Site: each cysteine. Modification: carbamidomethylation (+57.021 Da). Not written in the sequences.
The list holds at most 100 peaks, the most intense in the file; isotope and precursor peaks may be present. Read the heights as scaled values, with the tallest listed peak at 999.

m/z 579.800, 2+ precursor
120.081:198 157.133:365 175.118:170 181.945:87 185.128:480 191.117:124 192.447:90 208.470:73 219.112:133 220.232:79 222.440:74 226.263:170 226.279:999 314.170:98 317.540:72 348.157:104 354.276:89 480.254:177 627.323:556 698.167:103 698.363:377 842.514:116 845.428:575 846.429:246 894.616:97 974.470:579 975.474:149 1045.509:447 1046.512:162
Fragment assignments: 175.118 y1 +R, 480.254 y4 +AYA, 627.323 y5 +F, 698.363 y6 +A, 845.428 y7 +F, 974.470 y8 +E, 1045.509 y9 +A, 185.128 b2 +IA, 314.170 b3 +E, 157.133 a2, 191.117 internal-FA-CO, 219.112 internal-FA, 348.157 internal-AEF, 120.081 Imm-F, 846.429 y7+i, 975.474 y8+i, 1046.512 y9+i
Sequence: IAEFAFAYAR
Conf.: confident, 99%
Alternative assignments: none found
Modifications: none
Chemical formula: C56H79N13O14
Bonds covered: 7 of 9
From protein: Isopropylmalate dehydrogenase-like domain-containing protein (CHLRE_02g143250v5, A0A2K3E3Z0)
Location: 157-166
Organism: Chlamydomonas reinhardtii
Neutral mass: 1157.585 Da

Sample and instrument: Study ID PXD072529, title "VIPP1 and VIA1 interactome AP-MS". Species listed for the study: Synechocystis sp. PCC 6803 and Chlamydomonas reinhardtii. Sample conditions: extract: co-immunoprecipitation eluate, in-gel trypsin digest. The digest was prepared with trypsin. Fragmentation was done with HCD.